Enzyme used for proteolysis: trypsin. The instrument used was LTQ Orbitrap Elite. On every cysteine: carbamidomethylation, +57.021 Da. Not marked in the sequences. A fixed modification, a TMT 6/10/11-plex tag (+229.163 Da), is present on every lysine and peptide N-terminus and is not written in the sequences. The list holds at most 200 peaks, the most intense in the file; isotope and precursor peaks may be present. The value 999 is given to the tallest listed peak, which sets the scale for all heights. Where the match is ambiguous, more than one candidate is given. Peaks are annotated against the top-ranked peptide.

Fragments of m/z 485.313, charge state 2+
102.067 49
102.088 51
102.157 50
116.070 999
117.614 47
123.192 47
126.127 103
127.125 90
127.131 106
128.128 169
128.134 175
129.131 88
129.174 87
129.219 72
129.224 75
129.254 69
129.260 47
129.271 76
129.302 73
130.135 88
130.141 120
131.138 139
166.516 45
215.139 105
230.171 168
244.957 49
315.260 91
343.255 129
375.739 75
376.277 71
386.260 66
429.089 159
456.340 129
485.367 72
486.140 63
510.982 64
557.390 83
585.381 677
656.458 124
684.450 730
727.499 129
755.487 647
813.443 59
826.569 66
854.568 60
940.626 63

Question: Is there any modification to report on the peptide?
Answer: None to report.

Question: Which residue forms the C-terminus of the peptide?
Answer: Residue: proline (P).

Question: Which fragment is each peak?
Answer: 116.07 (y1), 215.14 (y2), 343.26 (b1), 456.34 (b2), 585.38 (b3), 684.45 (b4), 755.49 (b5), 315.26 (a1), 557.39 (a3), 656.46 (a4), 230.17 (tag ion), 126.13 (tag reporter), 127.13 (tag reporter), 127.13 (tag reporter), 128.13 (tag reporter), 128.13 (tag reporter), 129.13 (tag reporter), 130.14 (tag reporter), 130.14 (tag reporter), 131.14 (tag reporter)

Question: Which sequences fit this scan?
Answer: LLEVAVP
ID confidence: high, 99%

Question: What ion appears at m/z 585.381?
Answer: m/z 585.381 is b3: the first 3 residues (LLE), charge 1+.

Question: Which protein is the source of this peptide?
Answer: Unconventional myosin-Ib (Myo1b, Q05096), residues 1130 to 1136; it is shared, with other genes numbering 1.

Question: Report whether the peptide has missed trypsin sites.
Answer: No, none.